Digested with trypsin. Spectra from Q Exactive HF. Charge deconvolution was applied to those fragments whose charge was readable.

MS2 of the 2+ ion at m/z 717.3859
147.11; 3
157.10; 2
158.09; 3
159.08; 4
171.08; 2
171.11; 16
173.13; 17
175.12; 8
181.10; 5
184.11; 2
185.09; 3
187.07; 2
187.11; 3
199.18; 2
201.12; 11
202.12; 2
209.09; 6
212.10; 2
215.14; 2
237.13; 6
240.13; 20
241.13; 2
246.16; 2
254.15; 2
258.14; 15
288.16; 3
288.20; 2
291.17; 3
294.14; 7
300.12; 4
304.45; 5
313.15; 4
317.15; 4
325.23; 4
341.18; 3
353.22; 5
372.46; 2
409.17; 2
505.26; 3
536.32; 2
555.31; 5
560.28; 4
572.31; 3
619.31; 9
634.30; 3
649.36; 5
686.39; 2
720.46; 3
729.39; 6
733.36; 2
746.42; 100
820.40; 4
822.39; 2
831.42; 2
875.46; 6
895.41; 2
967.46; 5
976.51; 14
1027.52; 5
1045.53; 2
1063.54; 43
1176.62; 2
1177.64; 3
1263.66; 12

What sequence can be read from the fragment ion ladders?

For the precursor at m/z 717.3859 in charge state 2+, the neutral mass is 1432.757 Da.

The y series goes from the C-terminus, and its starting value is water plus a proton (19.018):
y1 175.12: +156.10 = R
y2 288.20: +113.08 = L/I
y? 649.36: +361.16 = an unassigned stretch
y? 746.42: +97.06 = P
y? 875.46: +129.04 = E
y? 976.51: +101.05 = T
y? 1063.54: +87.03 = S
y? 1176.62: +113.08 = L/I
y? 1263.66: +87.04 = S
From the last y ion to the whole peptide (MH+): 170.10 = a gap that could be A + V, or G + L/I

b series | from N-terminus | start H+ (1.007):
b2 171.11: +170.10 = a gap that could be A + V, or G + L/I
b3 258.14: +87.03 = S

Sequence with mass gaps: (170.10 Da)SLSTEP(361.16 Da)LR. Read L as L or I.

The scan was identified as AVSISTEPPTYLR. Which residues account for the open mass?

170.10 = AV (calculated 170.106)
361.16 = PTY (calculated 361.164)
Peptide mass: 1432.756 Da (calculated).

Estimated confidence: 99%
Ion assignments: 158.09 is y1-NH3, 171.11 is b2, 173.13 is int SI-CO, 175.12 is y1, 187.11 is int VS, 201.12 is int SI, 240.13 is b3-H2O, 258.14 is b3, 288.16 is int SIS, 288.20 is y2, 353.22 is b4-H2O, 649.36 is y5, 729.39 is y6-NH3, 746.42 is y6, 875.46 is y7, 976.51 is y8, 1045.53 is y9-H2O, 1063.54 is y9, 1176.62 is y10, 1263.66 is y11